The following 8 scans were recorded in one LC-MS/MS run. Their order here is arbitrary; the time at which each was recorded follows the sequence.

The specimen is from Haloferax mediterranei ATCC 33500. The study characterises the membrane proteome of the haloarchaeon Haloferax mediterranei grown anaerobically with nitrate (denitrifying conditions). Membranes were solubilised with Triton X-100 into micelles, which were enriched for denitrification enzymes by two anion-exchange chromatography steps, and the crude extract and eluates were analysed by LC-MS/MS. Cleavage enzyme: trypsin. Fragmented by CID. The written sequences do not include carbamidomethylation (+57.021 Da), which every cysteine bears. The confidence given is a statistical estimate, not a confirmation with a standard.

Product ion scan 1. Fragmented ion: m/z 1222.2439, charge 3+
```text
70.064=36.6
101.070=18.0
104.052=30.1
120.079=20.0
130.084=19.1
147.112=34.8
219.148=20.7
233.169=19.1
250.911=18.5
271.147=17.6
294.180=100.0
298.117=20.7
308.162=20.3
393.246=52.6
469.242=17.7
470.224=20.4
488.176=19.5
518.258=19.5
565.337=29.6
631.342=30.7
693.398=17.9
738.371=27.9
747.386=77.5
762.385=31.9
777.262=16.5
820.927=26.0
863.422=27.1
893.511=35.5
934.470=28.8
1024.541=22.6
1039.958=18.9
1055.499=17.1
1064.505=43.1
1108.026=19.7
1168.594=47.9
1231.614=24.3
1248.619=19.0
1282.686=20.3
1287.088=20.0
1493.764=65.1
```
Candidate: LFEQLMTAGTGVSDSPSMGDFPDLGSMSLQTAVFK
Match probability: 0.99
Other contenders: n/a
Fragment assignments: y2 at 294.180, y14²⁺ at 747.386, y14 at 1493.764, y3 at 393.246, y11 at 1168.594, y20²⁺ at 1064.505, Imm-P at 70.064, y8 at 893.511, y1 at 147.112, b6 at 762.385, b5 at 631.342, Imm-M at 104.052, y5 at 565.337, b8 at 934.470, y14-H2O²⁺ at 738.371, b7 at 863.422, y15²⁺ at 820.927, b12-NH3 at 1231.614, y9 at 1024.541, int PDLGS at 470.224, y25²⁺ at 1287.088, Imm-F at 120.079, y21²⁺ at 1108.026, b4 at 518.258, a2 at 233.169, y1-NH3 at 130.084, b12 at 1248.619, Imm-Q at 101.070, y6 at 693.398, y20-H2O²⁺ at 1055.499
RT (min): 119.0

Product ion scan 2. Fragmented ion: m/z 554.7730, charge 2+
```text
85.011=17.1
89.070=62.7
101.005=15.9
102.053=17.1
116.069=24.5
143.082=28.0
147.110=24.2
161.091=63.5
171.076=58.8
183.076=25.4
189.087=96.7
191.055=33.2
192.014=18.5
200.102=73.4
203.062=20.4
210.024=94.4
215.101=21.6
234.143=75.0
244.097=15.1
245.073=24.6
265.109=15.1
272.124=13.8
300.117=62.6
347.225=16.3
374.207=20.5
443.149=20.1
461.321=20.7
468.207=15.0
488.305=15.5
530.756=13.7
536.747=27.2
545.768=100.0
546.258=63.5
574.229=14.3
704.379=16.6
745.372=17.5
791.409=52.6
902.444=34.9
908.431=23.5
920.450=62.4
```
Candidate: STESDELISK
Match probability: 0.99
Other contenders: n/a
Fragment assignments: prec-H2O²⁺ at 545.768, b2 at 189.087, y2 at 234.143, prec-NH3²⁺ at 546.258, a2 at 161.091, b3-H2O at 300.117, y8 at 920.450, b2-H2O at 171.076, y7 at 791.409, y8-H2O at 902.444, int DE at 245.073, y1 at 147.110, Imm-E at 102.053, y6 at 704.379, y3 at 347.225
RT (min): 26.4

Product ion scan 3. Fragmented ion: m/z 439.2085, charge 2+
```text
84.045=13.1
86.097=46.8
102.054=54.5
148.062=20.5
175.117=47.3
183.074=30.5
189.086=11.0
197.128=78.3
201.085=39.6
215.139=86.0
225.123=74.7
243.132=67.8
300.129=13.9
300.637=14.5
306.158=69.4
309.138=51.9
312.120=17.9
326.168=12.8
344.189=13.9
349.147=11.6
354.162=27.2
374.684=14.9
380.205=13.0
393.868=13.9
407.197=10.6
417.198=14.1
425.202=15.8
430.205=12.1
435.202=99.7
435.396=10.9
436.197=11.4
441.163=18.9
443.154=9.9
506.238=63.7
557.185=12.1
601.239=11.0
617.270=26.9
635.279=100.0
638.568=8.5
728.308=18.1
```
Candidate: EIEAEMR
Match probability: 0.99
Other contenders: n/a
Fragment assignments: y5 at 635.279, y3 at 435.202, a2 at 215.139, b2-H2O at 225.123, y2 at 306.158, b2 at 243.132, y4 at 506.238, a1 at 102.054, y5-H2O²⁺ at 309.138, y1 at 175.117, Imm-L/I at 86.097, int EA at 201.085, int EA-H2O at 183.074, b3-H2O at 354.162, y5-H2O at 617.270, b4-H2O at 425.202, y6²⁺ at 374.684, Imm-E-H2O at 84.045, prec-H2O²⁺ at 430.205
RT (min): 22.9

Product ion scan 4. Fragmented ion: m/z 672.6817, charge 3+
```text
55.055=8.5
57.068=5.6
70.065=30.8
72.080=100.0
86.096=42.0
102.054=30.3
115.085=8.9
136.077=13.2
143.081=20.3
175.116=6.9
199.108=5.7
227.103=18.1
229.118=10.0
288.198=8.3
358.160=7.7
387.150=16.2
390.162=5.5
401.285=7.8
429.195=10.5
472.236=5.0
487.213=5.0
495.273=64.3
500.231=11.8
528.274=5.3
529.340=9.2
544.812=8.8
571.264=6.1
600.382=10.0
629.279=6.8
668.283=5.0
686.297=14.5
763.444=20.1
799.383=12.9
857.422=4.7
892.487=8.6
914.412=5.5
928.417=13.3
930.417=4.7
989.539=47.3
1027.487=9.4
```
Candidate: AAEDLADIEVPEYAQIIR
Match probability: 0.99
Other contenders: n/a
Fragment assignments: Imm-V at 72.080, y8²⁺ at 495.273, y8 at 989.539, Imm-L/I at 86.096, Imm-P at 70.065, Imm-E at 102.054, b2 at 143.081, y6 at 763.444, int PE at 227.103, b4 at 387.150, b7 at 686.297, b9 at 928.417, Imm-Y at 136.077, b8 at 799.383, b5 at 500.231, int AEDL at 429.195, y5 at 600.382, int DL at 229.118, b10 at 1027.487, y4 at 529.340, a2 at 115.085, y9²⁺ at 544.812, y7 at 892.487, y2 at 288.198, y3 at 401.285, int EDL at 358.160, y1 at 175.116, b6 at 571.264, int PE-CO at 199.108, int PEY at 390.162, b7-H2O at 668.283, a5 at 472.236
RT (min): 90.5

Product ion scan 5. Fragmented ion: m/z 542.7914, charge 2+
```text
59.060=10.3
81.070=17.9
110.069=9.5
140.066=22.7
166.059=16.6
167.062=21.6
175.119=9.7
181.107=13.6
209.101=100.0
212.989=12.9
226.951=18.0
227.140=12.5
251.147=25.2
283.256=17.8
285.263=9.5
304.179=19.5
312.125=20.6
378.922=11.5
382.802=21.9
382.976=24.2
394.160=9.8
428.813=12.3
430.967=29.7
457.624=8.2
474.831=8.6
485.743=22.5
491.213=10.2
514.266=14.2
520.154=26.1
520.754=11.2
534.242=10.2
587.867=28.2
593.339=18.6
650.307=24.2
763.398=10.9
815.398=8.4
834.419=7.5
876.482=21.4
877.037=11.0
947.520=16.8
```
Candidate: HAILGSTTER
Match probability: 0.99
Other contenders: n/a
Fragment assignments: b2 at 209.101, y6 at 650.307, y8 at 876.482, b3-H2O at 304.179, y9 at 947.520, a2 at 181.107, y7 at 763.398, y1 at 175.119, Imm-H at 110.069
RT (min): 19.7

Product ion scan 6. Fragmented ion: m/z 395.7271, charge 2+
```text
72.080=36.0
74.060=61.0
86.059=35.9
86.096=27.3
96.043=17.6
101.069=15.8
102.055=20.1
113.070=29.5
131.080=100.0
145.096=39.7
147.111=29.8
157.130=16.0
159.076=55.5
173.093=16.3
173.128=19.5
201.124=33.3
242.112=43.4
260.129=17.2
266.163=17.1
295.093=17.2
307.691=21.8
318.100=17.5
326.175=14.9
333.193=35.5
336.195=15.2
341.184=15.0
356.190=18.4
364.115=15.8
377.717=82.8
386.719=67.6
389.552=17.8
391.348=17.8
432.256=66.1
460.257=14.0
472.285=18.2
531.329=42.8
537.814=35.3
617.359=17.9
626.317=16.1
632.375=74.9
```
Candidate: GTTVVWK
Match probability: 0.99
Other contenders: n/a
Fragment assignments: a2 at 131.080, y5 at 632.375, prec-H2O²⁺ at 386.719, y3 at 432.256, Imm-T at 74.060, b2 at 159.076, b3-H2O at 242.112, y4 at 531.329, Imm-V at 72.080, y2 at 333.193, int TV at 201.124, y1 at 147.111, y5-H2O²⁺ at 307.691, int TV-CO at 173.128, b3 at 260.129, y4²⁺ at 266.163, b6-H2O at 626.317, b4-H2O at 341.184
RT (min): 33.7

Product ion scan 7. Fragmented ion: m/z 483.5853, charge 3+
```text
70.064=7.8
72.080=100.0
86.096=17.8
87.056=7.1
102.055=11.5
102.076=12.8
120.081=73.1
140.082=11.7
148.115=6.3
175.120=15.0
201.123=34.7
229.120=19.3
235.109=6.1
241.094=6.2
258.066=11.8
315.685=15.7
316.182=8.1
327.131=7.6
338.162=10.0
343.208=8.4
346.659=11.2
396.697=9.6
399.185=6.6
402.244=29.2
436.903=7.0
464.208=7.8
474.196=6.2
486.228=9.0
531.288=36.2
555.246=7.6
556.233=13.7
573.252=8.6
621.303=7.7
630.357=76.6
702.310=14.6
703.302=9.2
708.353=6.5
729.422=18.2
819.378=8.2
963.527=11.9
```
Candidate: DLEQSFVVENLR
Match probability: 0.99
Other contenders: n/a
Fragment assignments: Imm-V at 72.080, y5 at 630.357, Imm-F at 120.081, y4 at 531.288, a2 at 201.123, y3 at 402.244, b2 at 229.120, y6 at 729.422, Imm-L/I at 86.096, y5²⁺ at 315.685, y1 at 175.120, b6-H2O at 702.310, b5-NH3 at 556.233, y8 at 963.527, Imm-E at 102.055, b6-NH3 at 703.302, b4 at 486.228, b5 at 573.252, b7 at 819.378, b5-H2O at 555.246, Imm-N at 87.056, int SF at 235.109
RT (min): 73.1

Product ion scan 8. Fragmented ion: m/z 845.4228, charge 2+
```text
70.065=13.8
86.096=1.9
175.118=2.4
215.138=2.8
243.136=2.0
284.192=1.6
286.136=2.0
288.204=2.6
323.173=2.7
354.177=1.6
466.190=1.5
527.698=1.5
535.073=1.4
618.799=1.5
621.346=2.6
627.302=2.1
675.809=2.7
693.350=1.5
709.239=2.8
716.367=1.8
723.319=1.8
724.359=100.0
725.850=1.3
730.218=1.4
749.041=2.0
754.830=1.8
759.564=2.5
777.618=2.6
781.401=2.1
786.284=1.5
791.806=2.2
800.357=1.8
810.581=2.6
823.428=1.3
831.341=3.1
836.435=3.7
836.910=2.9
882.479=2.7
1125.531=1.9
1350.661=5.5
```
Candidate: ELPPQQDNFWFIR
Match probability: 0.99
Other contenders: n/a
Fragment assignments: y11²⁺ at 724.359, Imm-P at 70.065, y10 at 1350.661, prec-NH3²⁺ at 836.910, a2 at 215.138, y6 at 882.479, y2 at 288.204, y4 at 621.346, y1 at 175.118, y9²⁺ at 627.302, b2 at 243.136, y8 at 1125.531, Imm-L/I at 86.096, int PQQ at 354.177, y9-NH3²⁺ at 618.799, b6 at 693.350
RT (min): 90.0